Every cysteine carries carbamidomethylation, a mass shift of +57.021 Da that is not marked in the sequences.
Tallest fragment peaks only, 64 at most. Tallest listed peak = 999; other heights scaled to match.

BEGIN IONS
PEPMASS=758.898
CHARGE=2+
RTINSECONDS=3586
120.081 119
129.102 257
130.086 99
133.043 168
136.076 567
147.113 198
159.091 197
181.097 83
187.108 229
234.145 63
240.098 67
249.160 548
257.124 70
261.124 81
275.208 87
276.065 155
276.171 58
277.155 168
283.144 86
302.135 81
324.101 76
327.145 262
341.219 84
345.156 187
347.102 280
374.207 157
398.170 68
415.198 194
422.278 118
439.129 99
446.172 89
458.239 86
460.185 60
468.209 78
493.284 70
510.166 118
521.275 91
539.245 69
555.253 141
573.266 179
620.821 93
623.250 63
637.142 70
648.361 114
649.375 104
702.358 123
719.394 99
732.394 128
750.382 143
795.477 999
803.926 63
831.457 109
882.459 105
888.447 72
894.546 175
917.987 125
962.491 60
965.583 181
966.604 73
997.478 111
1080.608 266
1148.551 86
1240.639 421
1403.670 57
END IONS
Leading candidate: IYCDAVPYLFKK (99%)
Mods: only the fixed ones; Formula: C73H109N15O18S; Calculated mass: 1515.7796 Da; Share of listed intensity explained: 63%; Bonds covered: 9 of 11; Observed mass: 1515.781 Da; Residues the ladder does not order: P7-L9
Explained peaks:
imm(F)	120.08
y1-H2O	129.10
y1-NH3	130.09
imm(C(cam))	133.04
imm(Y)	136.08
y1	147.11
a2	249.16
internal PY	261.12
y2	275.21
internal CD	276.07
internal FK	276.17
b2	277.16
internal YC	324.10
internal CDA	347.10
internal PYL	374.21
y3	422.28
internal YCD	439.13
internal CDAV	446.17
internal YCDA	510.17
internal PYLF	521.28
y10^2	620.82
b5	623.25
internal PYLFK	649.38
y11^2	702.36
prec-NH3^2	750.38
y6	795.48
y7	894.55
y8	965.58
y9	1080.61
y10	1240.64

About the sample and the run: Sample origin: Homo sapiens. Recorded for this sample: strain: U2OS; treatment: hydroxyurea; time: 24 h; extract: His10-SUMO-2 conjugate purification (denaturing). Enzyme used for proteolysis: trypsin. Method used for fragmentation: HCD.